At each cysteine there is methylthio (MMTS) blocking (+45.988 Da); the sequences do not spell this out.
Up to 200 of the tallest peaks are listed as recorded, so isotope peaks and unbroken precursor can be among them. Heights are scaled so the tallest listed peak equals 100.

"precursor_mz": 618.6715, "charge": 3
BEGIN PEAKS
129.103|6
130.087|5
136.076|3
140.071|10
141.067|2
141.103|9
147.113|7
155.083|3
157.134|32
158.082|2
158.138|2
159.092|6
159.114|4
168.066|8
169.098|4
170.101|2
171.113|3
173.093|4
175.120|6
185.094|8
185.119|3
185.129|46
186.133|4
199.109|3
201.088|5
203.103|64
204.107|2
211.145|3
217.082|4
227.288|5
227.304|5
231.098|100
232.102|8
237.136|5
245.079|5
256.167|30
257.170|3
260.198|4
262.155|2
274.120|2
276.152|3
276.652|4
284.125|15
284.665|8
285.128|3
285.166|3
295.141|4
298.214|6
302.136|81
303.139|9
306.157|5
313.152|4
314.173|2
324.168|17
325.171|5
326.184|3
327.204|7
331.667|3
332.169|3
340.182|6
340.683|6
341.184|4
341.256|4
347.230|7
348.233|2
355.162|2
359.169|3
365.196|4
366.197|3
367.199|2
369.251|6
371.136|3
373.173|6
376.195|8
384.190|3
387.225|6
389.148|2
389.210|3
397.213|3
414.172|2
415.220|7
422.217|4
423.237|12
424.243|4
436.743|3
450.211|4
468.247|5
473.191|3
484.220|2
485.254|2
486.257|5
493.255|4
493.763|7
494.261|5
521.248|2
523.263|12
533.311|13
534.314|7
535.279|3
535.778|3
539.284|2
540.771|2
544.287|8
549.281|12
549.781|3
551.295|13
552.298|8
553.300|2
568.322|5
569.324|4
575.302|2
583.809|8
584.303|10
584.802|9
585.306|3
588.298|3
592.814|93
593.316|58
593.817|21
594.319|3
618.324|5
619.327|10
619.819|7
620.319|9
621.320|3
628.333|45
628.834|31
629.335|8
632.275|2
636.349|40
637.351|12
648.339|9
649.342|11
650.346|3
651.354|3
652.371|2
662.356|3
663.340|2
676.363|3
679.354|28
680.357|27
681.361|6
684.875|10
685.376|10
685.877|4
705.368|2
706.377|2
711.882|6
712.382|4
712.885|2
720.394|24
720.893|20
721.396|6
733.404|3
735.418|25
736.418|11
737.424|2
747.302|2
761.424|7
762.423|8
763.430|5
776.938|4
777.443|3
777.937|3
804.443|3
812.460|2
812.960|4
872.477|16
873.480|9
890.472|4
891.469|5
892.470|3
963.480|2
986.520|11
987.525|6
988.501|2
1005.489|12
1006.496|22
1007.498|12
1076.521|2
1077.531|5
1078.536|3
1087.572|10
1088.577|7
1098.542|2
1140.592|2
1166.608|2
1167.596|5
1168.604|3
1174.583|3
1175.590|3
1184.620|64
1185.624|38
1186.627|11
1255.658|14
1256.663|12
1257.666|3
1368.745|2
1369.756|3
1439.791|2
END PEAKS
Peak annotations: 231.098 (b2) | 592.814 (y10^2) | 302.136 (b3) | 1184.620 (y10) | 203.103 (a2) | 593.316 (y10^2 M+1) | 185.129 (int. AI) | 628.333 (y11^2) | 636.349 (y5) | 1185.624 (y10 M+1) | 157.134 (int. AI-CO) | 628.834 (y11^2 M+1) | 256.167 (int. AIA) | 735.418 (y6) | 720.394 (y13^2) | 593.817 (y10^2 M+2) | 720.893 (y13^2 M+1) | 872.477 (y7) | 284.125 (b3-H2O) | 1255.658 (y11) | 551.295 (b11-H2O^2) | 549.281 (int. PTNHV) | 523.263 (y4) | 637.351 (y5 M+1) | 1256.663 (y11 M+1) | 736.418 (y6 M+1) | 1186.627 (y10 M+2) | 986.520 (y8) | 685.376 (y12^2 M+1) | 684.875 (y12^2) | 584.303 (y10-NH3^2) | 1087.572 (y9) | 303.139 (b3 M+1) | 584.802 (y10-NH3^2 M+1) | 873.480 (y7 M+1) | 141.103 (int. AP-CO) | 376.195 (y3) | 583.809 (y10-H2O^2) | 232.102 (b2 M+1) | 544.287 (y9^2) | 629.335 (y11^2 M+2) | 415.220 (b4) | 1088.577 (y9 M+1) | 493.763 (y8^2) | 987.525 (y8 M+1) | 721.396 (y13^2 M+2) | 298.214 (int. IAL) | 175.120 (y1) | 387.225 (a4) | 369.251 (int. AIAL) | 711.882 (y13-NH3^2) | 468.247 (b5-H2O) | 494.261 (y8^2 M+1) | 1167.596 (y10-NH3) | 201.088 (int. EA) | 486.257 (b5) | 237.136 (int. HV) | 295.141 (int. PTN-H2O) | 712.382 (y13-NH3^2 M+1) | 450.211 (int. PTNH) | 313.152 (int. PTN) | 186.133 (int. AI M+1) | 169.098 (int. AP) | 685.877 (y12^2 M+2) | 776.938 (y14^2) | 812.960 (y15^2 M+1) | 173.093 (int. EA-CO) | 257.170 (int. AIA M+1) | 777.443 (y14^2 M+1) | 594.319 (y10^2 M+3) | 535.778 (y9-NH3^2) | 1168.604 (y10-NH3 M+1) | 171.113 (int. PT-CO) | 436.743 (y7^2) | 285.128 (b3-H2O M+1) | 1369.756 (y12 M+1) | 535.279 (y9-H2O^2) | 585.306 (y10-NH3^2 M+2) | 1257.666 (y11 M+2) | 384.190 (int. APTN) | 199.109 (int. PT) | 676.363 (y12-NH3^2) | 397.213 (b4-H2O) | 359.169 (y3-NH3) | 1166.608 (y10-H2O) | 812.460 (y15^2) | 712.885 (y13-NH3^2 M+2) | 204.107 (a2 M+1) | 1439.791 (y13) | 1368.745 (y12) | 314.173 (int. EAI) | 158.138 (int. AI-CO M+1) | 737.424 (y6 M+2) | 652.371 (b7-H2O) | 485.254 (y8-NH3^2)
Call: TEAIALAPTNHVLFSNR, probability 90%
Modifications: none
Calculated mass: 1852.9795 Da
Error: +7.1 ppm
Share of listed intensity explained: 70%
Backbone bonds with an ion: 14 of 16
Precursor neutral mass: 1852.993 Da
Cleavage: one end was not made by the enzyme
Order taken from the database: T1-E2, S15-N16

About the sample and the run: The sample derives from Arabidopsis thaliana. The sample: strain: Col-0; material: seedlings, 7-day-old; extract: streptavidin pull-down of biotinylated proteins, on-bead trypsin digest. The peptides come from proteins digested with trypsin. Tandem mass spectra were obtained on Orbitrap Exploris 480 by means of HCD fragmentation.